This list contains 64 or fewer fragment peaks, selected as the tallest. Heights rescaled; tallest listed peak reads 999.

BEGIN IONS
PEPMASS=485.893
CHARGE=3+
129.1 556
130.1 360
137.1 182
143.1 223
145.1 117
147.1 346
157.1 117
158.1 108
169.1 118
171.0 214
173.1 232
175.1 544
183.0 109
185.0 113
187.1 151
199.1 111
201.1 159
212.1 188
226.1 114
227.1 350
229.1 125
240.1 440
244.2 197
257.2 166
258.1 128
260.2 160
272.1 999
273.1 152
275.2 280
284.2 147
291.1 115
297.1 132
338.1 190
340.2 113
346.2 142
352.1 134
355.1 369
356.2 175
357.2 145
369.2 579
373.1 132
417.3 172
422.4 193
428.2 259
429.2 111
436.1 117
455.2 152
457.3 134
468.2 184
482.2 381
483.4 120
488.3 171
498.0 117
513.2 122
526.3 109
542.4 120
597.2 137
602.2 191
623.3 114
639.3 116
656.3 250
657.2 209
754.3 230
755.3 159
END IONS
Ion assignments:
| m/z | ion |
|---|---|
| 129.1 | y1-H2O |
| 355.1 | b3-H2O or y3-H2O |
| 147.1 | y1 |
| 656.3 | b6 |
| 488.3 | b4 |
| 260.2 | y2 |
| 373.1 | b3 or y3 |
| 542.4 | b9²⁺ or y9²⁺ |
| 226.1 | b2 |
Candidate: QPM[Oxidation]DPALS[Phospho]M[Oxidation]LIK
Probability correct: 0.80
Could also be: -
Precursor neutral mass: 1454.657 Da

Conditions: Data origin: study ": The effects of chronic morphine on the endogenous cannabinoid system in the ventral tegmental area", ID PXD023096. Sampled organism(s): Rattus norvegicus. The study asks how repeated (sustained) morphine exposure alters the endogenous cannabinoid system in the rat ventral tegmental area. Ventral tegmental area tissue from rats given morphine or saline twice daily for five days was compared by label-free proteomics: eight rats, each lane cut into seven gel slices. Data acquired on Orbitrap Fusion Lumos. Expect fragment mass errors of up to 0.5 m/z.